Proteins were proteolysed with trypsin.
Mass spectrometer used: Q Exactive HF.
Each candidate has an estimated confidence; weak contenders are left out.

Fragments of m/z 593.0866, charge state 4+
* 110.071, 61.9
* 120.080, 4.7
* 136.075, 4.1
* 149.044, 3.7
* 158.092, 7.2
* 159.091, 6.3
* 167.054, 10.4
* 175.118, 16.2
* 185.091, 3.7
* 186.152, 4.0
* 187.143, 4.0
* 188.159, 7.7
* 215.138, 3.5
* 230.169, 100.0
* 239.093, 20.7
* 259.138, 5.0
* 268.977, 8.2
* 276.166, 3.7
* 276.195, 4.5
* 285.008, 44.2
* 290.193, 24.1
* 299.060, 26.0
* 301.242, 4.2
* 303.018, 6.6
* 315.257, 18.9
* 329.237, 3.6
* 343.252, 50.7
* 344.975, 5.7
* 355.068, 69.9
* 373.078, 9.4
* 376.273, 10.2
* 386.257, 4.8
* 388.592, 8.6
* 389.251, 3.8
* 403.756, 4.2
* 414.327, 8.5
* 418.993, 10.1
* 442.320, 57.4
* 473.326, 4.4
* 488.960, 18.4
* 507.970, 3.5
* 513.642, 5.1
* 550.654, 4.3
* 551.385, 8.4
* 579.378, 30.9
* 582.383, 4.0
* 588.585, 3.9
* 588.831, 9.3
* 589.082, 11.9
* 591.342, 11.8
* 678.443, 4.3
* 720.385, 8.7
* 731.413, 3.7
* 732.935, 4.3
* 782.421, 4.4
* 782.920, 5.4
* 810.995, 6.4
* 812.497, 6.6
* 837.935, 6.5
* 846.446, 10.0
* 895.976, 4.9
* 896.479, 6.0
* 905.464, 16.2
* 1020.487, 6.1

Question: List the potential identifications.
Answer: [TMT6plex]-LVHVQK[TMT6plex]WDGQETTLTR
How sure: very high

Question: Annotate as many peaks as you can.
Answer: 230.169 [tag ion], 110.071 [immonium H], 442.320 [b2+], 343.252 [b1+], 579.378 [b3+], 290.193 [b3++], 315.257 [a1+], 488.960 [b8+++], 905.464 [y8+], 175.118 [y1+], 589.082 [precursor-NH3++++ isotope], 591.342 [y5+], 846.446 [y12++], 588.831 [precursor-NH3++++], 720.385 [y6+], 388.592 [b6+++], 414.327 [a2+], 551.385 [a3+], 158.092 [y1-NH3+], 837.935 [y12-NH3++], 159.091 [immonium W], 1020.487 [y9+], 896.479 [y13++ isotope], 782.920 [y11++ isotope], 259.138 [y2-NH3+], 895.976 [y13++], 782.421 [y11++], 550.654 [b10+++], 678.443 [b4+], 732.935 [b8++], 403.756 [b5++], 582.383 [b6++], 187.143 [int. TL-CO], 588.585 [precursor-H2O++++], 389.251 [y3+], 276.166 [y2+], 507.970 [b9+++], 215.138 [int. TL]

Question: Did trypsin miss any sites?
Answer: Missed cleavages: 1; C-terminal to K6.

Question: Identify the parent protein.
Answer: Fatty acid-binding protein, heart (Fabp3, P07483, Rattus norvegicus), residues 92 to 107.